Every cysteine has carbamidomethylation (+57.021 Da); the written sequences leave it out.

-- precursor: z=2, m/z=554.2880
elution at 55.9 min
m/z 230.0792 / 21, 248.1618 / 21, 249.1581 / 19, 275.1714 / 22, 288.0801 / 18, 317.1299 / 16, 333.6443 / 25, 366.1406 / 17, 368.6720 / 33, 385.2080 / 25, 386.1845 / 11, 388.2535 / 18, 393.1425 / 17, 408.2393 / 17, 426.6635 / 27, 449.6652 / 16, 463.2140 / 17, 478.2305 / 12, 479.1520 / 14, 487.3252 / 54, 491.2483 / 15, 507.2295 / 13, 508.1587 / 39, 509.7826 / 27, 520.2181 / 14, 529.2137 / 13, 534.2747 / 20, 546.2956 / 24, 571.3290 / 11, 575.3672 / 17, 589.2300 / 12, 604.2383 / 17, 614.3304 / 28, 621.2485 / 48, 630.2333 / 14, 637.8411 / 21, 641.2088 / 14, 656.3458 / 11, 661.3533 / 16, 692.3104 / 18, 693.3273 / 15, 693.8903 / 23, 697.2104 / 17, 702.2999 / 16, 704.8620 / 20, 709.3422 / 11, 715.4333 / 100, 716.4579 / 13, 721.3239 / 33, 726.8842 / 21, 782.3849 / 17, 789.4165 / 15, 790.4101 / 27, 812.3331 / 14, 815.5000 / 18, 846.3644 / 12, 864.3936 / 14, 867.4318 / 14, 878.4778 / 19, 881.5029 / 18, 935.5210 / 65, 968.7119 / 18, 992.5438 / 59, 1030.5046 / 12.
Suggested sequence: N(deam)GGYDLVIAGK (very strong)
PTMs: deamidation on N1
Calculated monoisotopic mass: 1106.5608 Da
Error: +0.6 ppm
Matched intensity: 34%
Cleavages seen: 8 of 10
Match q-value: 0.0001
Neutral mass: 1106.561 Da
Stretches of unproven order: A9-K11
Peak assignments: b3 at 230.0792; y3 at 275.1714; y4 at 388.2535; b4 at 393.1425; y5 at 487.3252; YDLV internal at 491.2483; b5 at 508.1587; b6 at 621.2485; b7-H2O at 702.2999; y7 at 715.4333; y9 at 935.5210; y10 at 992.5438

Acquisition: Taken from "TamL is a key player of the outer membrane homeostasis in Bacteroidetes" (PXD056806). In terms of species, the sample is from Flavobacterium johnsoniae. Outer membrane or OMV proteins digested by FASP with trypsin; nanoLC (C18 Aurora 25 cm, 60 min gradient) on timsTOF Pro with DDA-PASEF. Enzyme used for proteolysis: trypsin. Mass spectrometer: timsTOF Pro.